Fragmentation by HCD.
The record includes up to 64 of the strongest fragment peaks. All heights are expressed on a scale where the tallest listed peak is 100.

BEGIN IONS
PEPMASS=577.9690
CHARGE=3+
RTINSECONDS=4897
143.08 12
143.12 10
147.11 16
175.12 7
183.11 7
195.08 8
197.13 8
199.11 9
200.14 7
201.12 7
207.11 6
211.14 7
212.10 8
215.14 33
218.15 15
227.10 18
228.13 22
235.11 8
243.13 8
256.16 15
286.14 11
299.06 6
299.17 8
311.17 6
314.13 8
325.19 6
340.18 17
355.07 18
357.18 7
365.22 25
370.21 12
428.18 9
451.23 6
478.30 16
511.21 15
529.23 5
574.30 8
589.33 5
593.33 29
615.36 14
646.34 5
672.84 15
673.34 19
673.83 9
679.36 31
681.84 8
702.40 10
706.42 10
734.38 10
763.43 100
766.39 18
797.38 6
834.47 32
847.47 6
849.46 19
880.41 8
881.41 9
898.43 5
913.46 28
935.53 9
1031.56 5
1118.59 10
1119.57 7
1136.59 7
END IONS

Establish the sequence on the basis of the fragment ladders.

Precursor m/z 577.9690 at 3+ works out to 1730.885 Da neutral mass.

y series | from C-terminus | start H2O + H+ (19.018):
y1 147.11: +128.09 = K
y2 218.15: +71.04 = A
y3 365.22: +147.07 = F
y4 478.30: +113.08 = L/I
y5 593.33: +115.03 = D
y7 763.43: +170.10 = possibly A + V, or G + L/I (order not shown)
y8 834.47: +71.04 = A
y(n) 1136.59: +302.12 = residues not identified by this step
Last y -> MH+ (whole peptide): 595.30 = residues not identified by this step

b series, read from the N-terminus, starting from a proton (1.007):
b2 143.08: +142.07 = tentatively A + A
b3 256.16: +113.08 = L/I
b4 370.21: +114.05 = N
b(n) 797.38: +427.17 = residues not identified by this step
b(n) 898.43: +101.05 = T

Joining the ladders at b 370.21 and y 1136.59: 226.10 = possibly E + P (order not shown)
Joining the ladders at b 797.38 and y 1136.59: 201.07 = possibly N + S (order not shown)

Result: [gap 142.07]LN[gap 226.10][gap 201.07]TA[gap 170.10]DLFAK, incomplete where a mass is shown. Any L could be I.

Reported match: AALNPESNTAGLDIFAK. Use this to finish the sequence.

Gap 142.07 -> AA (142.074)
Gap 226.10 -> PE (226.095)
Gap 201.07 -> SN (201.075)
Gap 170.10 -> GL (170.106)
Peptide mass: 1730.884 Da (calculated).

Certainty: firm, 99%
Annotation:
143.08 → b2+
147.11 → y1+
183.11 → y3++
199.11 → int. PE-CO
200.14 → y2-H2O+
201.12 → y2-NH3+
212.10 → int. NP
218.15 → y2+
227.10 → int. PE
228.13 → int. LN
256.16 → b3+
286.14 → int. GLD
299.17 → int. ALN
314.13 → int. PES
325.19 → int. LNP
357.18 → int. AGLD
365.22 → y3+
370.21 → b4+
428.18 → int. NPES
478.30 → y4+
529.23 → int. PESNT
593.33 → y5+
672.84 → y13-H2O++
673.34 → y13-NH3++
681.84 → y13++
763.43 → y7+
797.38 → b8+
834.47 → y8+
880.41 → b9-H2O+
881.41 → b9-NH3+
898.43 → b9+
1031.56 → y10-H2O+
1118.59 → y11-H2O+
1119.57 → y11-NH3+
1136.59 → y11+